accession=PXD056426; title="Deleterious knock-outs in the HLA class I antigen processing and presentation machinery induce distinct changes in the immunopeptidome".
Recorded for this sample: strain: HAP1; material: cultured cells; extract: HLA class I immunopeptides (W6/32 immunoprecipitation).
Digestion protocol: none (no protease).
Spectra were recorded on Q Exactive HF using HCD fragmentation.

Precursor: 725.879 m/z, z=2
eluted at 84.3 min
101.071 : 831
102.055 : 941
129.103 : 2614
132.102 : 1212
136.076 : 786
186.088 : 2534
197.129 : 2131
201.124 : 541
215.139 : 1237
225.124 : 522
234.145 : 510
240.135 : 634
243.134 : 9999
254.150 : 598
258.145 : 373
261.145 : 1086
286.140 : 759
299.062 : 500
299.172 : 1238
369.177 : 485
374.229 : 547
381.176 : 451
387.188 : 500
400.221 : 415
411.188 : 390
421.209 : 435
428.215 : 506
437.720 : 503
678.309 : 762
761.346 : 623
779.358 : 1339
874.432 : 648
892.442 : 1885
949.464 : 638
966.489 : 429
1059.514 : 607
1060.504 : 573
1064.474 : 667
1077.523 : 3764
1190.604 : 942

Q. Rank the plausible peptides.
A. KEYQETIGQIEL
Assignment confidence: confident

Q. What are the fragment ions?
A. 101.071 -> immonium Q; 102.055 -> immonium E; 132.102 -> y_1; 136.076 -> immonium Y; 186.088 -> GQ internal; 197.129 -> TI-H2O internal; 215.139 -> TI internal; 240.135 -> b_2-H2O; 243.134 -> y_2-H2O; 258.145 -> b_2; 261.145 -> y_2; 299.172 -> IGQ internal; 374.229 -> y_3; 381.176 -> b_6-H2O(2+); 400.221 -> TIGQ internal; 421.209 -> b_3; 428.215 -> GQIE internal; 437.720 -> b_7-H2O(2+); 678.309 -> b_5; 761.346 -> b_6-H2O; 779.358 -> b_6; 874.432 -> b_7-H2O; 892.442 -> b_7; 949.464 -> b_8; 1059.514 -> b_9-H2O; 1060.504 -> b_9-NH3; 1077.523 -> b_9; 1190.604 -> b_10

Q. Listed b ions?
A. b2, b3, b5, b6, b7, b8, b9 and b10.

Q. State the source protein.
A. Intermediate filament family orphan 2 (IFFO2, Q5TF58), residues 429 to 440.

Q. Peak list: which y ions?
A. y1, y2 and y3.